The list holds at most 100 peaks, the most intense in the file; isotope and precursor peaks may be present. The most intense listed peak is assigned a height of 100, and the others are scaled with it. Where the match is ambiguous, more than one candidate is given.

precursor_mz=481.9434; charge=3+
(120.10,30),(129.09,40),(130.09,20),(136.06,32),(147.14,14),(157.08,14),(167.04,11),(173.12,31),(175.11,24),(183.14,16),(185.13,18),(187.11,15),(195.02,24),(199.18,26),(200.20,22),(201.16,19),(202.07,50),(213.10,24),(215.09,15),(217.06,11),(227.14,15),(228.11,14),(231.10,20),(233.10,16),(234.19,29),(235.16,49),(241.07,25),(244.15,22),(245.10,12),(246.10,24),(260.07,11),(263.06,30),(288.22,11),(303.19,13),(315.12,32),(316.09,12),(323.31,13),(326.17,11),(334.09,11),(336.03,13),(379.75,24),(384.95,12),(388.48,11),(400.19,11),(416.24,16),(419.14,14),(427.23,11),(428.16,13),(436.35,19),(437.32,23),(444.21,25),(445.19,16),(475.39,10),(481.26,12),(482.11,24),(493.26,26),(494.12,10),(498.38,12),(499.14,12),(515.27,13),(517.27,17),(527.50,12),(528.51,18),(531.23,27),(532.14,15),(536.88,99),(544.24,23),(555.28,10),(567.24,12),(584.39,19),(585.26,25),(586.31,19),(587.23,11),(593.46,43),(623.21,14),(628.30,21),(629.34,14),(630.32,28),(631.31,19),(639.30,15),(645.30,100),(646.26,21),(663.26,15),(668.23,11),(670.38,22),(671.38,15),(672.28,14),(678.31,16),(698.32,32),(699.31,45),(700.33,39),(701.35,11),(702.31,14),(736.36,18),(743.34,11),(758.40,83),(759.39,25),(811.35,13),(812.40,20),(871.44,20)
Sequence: EELSNILTQLRK (prob. 99%)
Chemical formula: C62H110N18O21
Precursor mass error: -0.6 ppm
Source protein: Large ribosomal subunit protein eL36 (RpL36, P49630)
Position in protein: 98-109
Ions assigned: 129.09 y1-H2O+ | 147.14 y1+ | 231.10 a2+ | 303.19 y2+ | 379.75 y6++ | 400.19 b7++ | 416.24 y3+ | 436.35 y7++ | 493.26 y8++ | 536.88 y9++ | 544.24 y4+ | 593.46 y10++ | 645.30 y5+ | 646.26 y5+ isotope | 758.40 y6+ | 759.39 y6+ isotope | 871.44 y7+

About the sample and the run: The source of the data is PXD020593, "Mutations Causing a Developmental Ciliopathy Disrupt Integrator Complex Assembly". Species in the dataset: Drosophila melanogaster and Homo sapiens. The enzyme used for digestion was trypsin. MS instrument: Orbitrap Fusion. Expect fragment mass errors of up to 0.5 m/z.